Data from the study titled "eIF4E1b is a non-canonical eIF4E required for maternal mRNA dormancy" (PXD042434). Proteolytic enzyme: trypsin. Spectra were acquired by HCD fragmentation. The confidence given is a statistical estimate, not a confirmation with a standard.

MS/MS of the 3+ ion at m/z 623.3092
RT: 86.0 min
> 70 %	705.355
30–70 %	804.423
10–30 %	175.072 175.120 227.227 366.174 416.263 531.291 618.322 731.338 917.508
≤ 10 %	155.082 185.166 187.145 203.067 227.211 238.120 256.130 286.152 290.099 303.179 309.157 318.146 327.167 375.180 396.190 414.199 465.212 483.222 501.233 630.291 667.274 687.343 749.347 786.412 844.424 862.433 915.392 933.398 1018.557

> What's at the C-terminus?
Arginine, written R.

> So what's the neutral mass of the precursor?
Using (m/z − 1.00728) × 3, the mass is 1866.906 Da.

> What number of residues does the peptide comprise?
It contains 18 residues.

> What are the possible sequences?
DSPGTASSFTLVSSDLQR - almost certain, 99%

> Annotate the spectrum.
- 705.36: y6
- 804.42: y7
- 618.32: y5
- 416.26: y3
- 175.07: a2
- 917.51: y8
- 175.12: y1
- 531.29: y4
- 203.07: b2
- 933.40: b10-H2O
- 256.13: int PGT
- 1018.56: y9
- 414.20: int PGTAS
- 687.34: y6-H2O
- 155.08: int PG
- 786.41: y7-H2O
- 501.23: int PGTASS
- 286.15: y2-NH3
- 327.17: int PGTA
- 303.18: y2
- 238.12: int PGT-H2O
- 290.10: int SSD